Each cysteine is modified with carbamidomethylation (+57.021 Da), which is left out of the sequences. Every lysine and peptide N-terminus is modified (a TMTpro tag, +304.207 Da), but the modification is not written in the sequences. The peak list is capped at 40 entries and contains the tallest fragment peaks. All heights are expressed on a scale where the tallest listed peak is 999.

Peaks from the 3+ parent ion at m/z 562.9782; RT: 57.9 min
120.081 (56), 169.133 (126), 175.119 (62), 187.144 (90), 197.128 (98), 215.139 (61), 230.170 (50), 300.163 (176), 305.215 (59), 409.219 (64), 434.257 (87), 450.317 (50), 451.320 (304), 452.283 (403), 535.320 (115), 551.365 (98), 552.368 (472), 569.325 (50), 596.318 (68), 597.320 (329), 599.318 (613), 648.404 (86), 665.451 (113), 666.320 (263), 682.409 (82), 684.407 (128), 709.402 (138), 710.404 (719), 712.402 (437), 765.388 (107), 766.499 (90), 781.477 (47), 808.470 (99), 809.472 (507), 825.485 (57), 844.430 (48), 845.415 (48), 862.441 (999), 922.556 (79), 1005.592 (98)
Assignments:
- 175.119: y1 +R
- 409.219: y3 +SF
- 666.320: y6 +GAE
- 765.388: y7 +V
- 862.441: y8 +P
- 452.283: b1 +F
- 599.318: b2 +M[Oxidation]
- 712.402: b3 +I
- 825.485: b4 +L
- 844.430: y8-H2O
- 845.415: y8-NH3
- 535.320: b2-CH4SO
- 648.404: b3-CH4SO
- 684.407: a3
- 169.133: int(PV-CO)
- 197.128: int(PV)
- 120.081: imm F
- 305.215: tag ion
Possible sequences:
1) FM[Oxidation]ILPVGAESFR [0.99]
Formula: C72[13C]7H124N16[15N]2O20S | Calculated monoisotopic mass: 1685.9136 Da | Bond coverage: 8 of 11 | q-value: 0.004 | Source protein: Gamma-enolase (Eno2, P17183) | Protein's organism: Mus musculus | Peptide ends: one end was not made by the enzyme

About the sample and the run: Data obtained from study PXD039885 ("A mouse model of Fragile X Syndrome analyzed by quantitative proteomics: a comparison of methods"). The sample was sourced from Mus musculus. Sample conditions: material: cerebellum; tmt mix: wild type and Fmr1 knockout. The proteins were cleaved with trypsin. Which instrument and fragmentation? Orbitrap Eclipse and HCD.